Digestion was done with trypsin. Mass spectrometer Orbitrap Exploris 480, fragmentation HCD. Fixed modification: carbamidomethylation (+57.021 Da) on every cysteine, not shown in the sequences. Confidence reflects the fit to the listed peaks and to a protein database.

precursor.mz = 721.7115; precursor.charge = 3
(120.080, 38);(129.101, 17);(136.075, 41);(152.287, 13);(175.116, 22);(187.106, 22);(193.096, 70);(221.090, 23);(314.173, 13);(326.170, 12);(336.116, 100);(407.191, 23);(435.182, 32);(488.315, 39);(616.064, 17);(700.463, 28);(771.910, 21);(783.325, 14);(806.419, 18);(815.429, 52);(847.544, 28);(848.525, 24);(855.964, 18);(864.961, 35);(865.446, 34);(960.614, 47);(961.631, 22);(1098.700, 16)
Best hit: GYDVVSGGTDN[Deamidated]HLFLVSLIR
Assignment confidence: 85%
Could also be: anything else - 15%
Modified residues: deamidation on N11
Chemical formula: C97H151N25O31
Precursor error: +5.5 ppm
Backbone bonds with an ion: 9 of 19
Precursor neutral mass: 2162.113 Da
Order not shown by the fragments: G1-Y2, G7-H12, L13-F14, L15-V16, S17-I19
Explained peaks: b3 = 336.116, a2 = 193.096, y15^2+ = 815.429, y8 = 960.614, imm(Y) = 136.075, y4 = 488.315, imm(F) = 120.080, y16^2+ = 864.961, b4 = 435.182, y6 = 700.463, b2 = 221.090, a4 = 407.191, y1 = 175.116, VS internal = 187.106, y14^2+ = 771.910, y15-H2O^2+ = 806.419, y16-H2O^2+ = 855.964